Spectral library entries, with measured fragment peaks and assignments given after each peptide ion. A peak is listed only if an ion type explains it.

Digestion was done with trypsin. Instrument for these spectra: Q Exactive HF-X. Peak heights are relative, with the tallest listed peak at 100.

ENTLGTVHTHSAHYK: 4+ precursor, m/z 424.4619
ion 129.102: 100 "y1-H2O"
ion 110.072: 93 "imm(H)"
ion 619.308: 53 "y11^2+"
ion 490.739: 50 "y8^2+"
ion 147.113: 42 "y1"
ion 310.176: 36 "y2"
ion 481.734: 33 "y8-H2O^2+"
ion 413.207: 32 "y11^3+"
ion 610.303: 28 "y11-H2O^2+"
ion 226.082: 28 "b2-H2O"
ion 102.056: 26 "a1"
ion 605.306: 25 "y5"
ion 843.410: 23 "y7"
ion 130.086: 22 "y1-NH3"
ion 327.130: 22 "b3-H2O"
ion 136.076: 21 "imm(Y)"
ion 540.272: 20 "y9^2+"
ion 131.082: 19 "internal GT-CO"
ion 239.114: 18 "internal HT"
ion 237.135: 15 "internal VH"
ion 531.268: 15 "y9-H2O^2+"
ion 742.363: 14 "y6"
ion 159.076: 14 "internal GT"
ion 447.235: 14 "y3"
ion 518.272: 13 "y4"
ion 422.209: 13 "y7^2+"
Confidence: high

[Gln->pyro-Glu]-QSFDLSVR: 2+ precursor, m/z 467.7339
ion 120.081: 100 "imm(F)"
ion 361.219: 45 "y3"
ion 474.302: 27 "y4"
ion 589.331: 27 "y5"
ion 175.118: 26 "y1"
ion 461.167: 10 "b4"
ion 263.102: 10 "internal FD"
ion 571.318: 8 "y5-H2O"
ion 274.187: 6 "y2"
ion 171.076: 5 "a2"
ion 328.129: 5 "b3-H2O"
Confidence: high

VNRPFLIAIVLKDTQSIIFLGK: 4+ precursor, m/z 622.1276
ion 727.424: 100 "b6"
ion 129.102: 60 "y1-H2O"
ion 204.134: 43 "y2"
ion 911.545: 41 "b8"
ion 317.218: 35 "y3"
ion 464.287: 33 "y4"
ion 1121.621: 30 "y10"
ion 157.133: 29 "internal IA-CO"
ion 577.370: 28 "y5"
ion 840.510: 28 "b7"
ion 614.343: 26 "b5"
ion 120.081: 25 "imm(F)"
ion 699.431: 23 "a6"
ion 625.362: 22 "y11^2+"
ion 284.197: 20 "internal AIV"
ion 185.129: 20 "internal IA"
ion 185.165: 20 "internal IV-CO"
ion 731.440: 18 "y13^2+"
ion 420.758: 17 "b7^2+"
ion 364.216: 17 "b6^2+"
ion 823.998: 15 "y15^2+ isotope"
ion 147.113: 15 "y1"
ion 777.484: 14 "y7"
ion 213.160: 14 "internal IV"
ion 1249.715: 13 "y11"
ion 883.550: 13 "a8"
ion 823.495: 13 "y15^2+"
ion 682.403: 12 "y12^2+ isotope"
ion 681.902: 11 "y12^2+"
ion 242.186: 10 "internal LK"
ion 1006.595: 10 "y9"
ion 1024.633: 10 "b9"
Confidence: high